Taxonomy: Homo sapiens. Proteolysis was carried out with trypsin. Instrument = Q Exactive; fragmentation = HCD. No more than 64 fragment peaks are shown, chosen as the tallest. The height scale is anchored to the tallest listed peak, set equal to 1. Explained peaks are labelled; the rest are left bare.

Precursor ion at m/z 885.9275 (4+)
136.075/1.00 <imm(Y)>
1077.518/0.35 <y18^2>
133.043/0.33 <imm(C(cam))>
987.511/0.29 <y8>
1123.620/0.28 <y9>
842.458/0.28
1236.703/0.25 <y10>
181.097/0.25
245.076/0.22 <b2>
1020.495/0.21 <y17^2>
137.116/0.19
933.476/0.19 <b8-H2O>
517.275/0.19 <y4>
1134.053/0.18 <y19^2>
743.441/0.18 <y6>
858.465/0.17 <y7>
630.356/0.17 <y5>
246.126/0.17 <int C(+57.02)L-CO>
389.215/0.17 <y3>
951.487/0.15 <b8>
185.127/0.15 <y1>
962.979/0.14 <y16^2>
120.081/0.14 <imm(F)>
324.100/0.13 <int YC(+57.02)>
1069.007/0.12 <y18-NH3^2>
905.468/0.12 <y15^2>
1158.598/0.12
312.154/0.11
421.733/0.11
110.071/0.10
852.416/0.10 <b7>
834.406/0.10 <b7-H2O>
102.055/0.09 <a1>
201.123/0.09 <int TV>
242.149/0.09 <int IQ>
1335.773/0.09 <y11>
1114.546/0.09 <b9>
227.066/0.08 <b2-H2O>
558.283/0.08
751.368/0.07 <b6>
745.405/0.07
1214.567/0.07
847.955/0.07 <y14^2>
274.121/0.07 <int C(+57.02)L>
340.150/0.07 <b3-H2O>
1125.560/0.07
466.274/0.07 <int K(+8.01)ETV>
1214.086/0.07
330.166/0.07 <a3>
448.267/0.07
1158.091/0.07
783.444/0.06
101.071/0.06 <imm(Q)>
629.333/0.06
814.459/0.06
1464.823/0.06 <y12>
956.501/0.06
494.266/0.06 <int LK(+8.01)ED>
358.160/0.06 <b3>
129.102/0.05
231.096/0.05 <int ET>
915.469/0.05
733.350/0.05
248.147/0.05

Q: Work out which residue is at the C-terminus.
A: Arginine (R).

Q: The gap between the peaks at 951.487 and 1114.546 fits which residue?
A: The residue mass of tyrosine (Y) is 163.063, which matches the gap of 163.059.

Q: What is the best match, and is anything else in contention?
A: EDIQK(+8.01)ETVYC(+57.02)LNDDDETEVLK(+8.01)EDIIQGFR(+10.01) 99%

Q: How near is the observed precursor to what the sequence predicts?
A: The calculated m/z equals 885.9279; accordingly, the error equals -0.4 ppm.